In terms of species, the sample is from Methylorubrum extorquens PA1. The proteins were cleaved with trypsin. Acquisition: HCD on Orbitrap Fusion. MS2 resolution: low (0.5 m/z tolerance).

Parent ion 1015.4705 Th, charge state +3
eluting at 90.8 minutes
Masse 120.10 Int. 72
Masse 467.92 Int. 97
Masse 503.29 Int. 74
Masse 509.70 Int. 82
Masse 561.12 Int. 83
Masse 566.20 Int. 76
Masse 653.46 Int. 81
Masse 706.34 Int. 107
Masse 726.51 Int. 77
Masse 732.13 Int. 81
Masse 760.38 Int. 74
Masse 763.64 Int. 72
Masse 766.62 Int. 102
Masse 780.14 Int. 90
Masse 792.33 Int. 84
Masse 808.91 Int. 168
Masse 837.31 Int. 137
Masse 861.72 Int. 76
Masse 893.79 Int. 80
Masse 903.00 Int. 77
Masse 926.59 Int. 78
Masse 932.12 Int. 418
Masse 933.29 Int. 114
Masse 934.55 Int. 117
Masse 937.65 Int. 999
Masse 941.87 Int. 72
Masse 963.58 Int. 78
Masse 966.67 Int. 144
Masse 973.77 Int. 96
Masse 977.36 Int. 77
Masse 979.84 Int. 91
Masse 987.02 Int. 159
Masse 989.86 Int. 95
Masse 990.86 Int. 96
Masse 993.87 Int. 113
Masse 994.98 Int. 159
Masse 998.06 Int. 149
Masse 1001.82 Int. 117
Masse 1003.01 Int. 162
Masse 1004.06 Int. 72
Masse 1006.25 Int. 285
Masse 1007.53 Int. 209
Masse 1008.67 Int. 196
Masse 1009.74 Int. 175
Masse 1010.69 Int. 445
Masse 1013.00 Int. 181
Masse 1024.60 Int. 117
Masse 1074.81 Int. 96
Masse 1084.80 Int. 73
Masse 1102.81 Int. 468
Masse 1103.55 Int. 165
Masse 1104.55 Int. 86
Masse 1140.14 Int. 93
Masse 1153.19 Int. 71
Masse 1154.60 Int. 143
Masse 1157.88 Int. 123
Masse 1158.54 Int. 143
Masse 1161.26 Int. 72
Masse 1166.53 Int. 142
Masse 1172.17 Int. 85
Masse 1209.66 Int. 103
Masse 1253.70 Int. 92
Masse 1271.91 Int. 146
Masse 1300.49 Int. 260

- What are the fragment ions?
  503.29 (b5) | 566.20 (y4) | 760.38 (y13^2) | 763.64 (b15^2) | 766.62 (y6) | 808.91 (y14^2) | 837.31 (y7) | 937.65 (y26^3) | 1007.53 (y9) | 1010.69 (b19-H2O^2) | 1024.60 (y18^2) | 1102.81 (y20^2) | 1140.14 (b22^2) | 1154.60 (y10) | 1166.53 (y21^2 or b23-H2O^2) | 1209.66 (b12-H2O) | 1253.70 (y11) | 1271.91 (y23^2) | 1300.49 (y24^2)

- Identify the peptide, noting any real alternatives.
  FSPNGPIQGVDDSNPHEVFGLAAEMMER, probability 0.99

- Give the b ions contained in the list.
  b5, b15 and b22.

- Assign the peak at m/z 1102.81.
  m/z 1102.81 is y20^2: the last 20 residues (GVDDSNPHEVFGLAAEMMER), charge 2+.